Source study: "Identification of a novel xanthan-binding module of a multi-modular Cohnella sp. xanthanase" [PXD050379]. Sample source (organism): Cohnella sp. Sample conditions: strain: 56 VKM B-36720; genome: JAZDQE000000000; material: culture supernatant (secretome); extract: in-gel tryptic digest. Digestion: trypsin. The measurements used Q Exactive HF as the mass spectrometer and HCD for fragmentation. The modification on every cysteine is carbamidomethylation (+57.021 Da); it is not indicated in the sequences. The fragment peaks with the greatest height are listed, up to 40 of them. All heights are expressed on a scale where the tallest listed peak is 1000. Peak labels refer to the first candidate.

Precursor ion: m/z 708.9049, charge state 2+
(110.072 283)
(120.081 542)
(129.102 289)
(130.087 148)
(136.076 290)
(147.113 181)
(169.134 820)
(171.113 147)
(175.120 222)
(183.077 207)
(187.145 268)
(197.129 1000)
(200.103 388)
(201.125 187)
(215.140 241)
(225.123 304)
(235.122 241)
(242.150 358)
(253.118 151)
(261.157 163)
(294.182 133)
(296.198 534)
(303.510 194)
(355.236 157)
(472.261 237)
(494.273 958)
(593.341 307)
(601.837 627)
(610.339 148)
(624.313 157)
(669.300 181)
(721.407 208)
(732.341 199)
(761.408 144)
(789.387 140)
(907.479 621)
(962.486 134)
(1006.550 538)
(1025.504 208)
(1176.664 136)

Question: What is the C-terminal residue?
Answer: A (alanine).

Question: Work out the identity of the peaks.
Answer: b2-H2O at 197.129 | y5 at 494.273 | y11++ at 601.837 | y8 at 907.479 | y9 at 1006.550 | int. PVV at 296.198 | y3-H2O at 242.150 | y6 at 593.341 | imm H at 110.072 | a2 at 187.145 | b2 at 215.140 | y7 at 721.407 | int. PVVWQ at 610.339 | int. IG at 171.113 | b3-H2O at 294.182

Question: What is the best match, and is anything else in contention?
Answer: LTPVVWQVPHIGA, probability 0.99

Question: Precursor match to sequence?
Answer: Referenced to the computed m/z of 708.9035, the error is +1.9 ppm.

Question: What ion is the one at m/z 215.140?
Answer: Assignment for m/z 215.140: b2, i.e. the first 2 residues (LT), charge 1+.

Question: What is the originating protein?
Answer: Glutamate racemase (racE, A0ABT6TIW5, Cohnella hashimotonis), residues 259 to 271.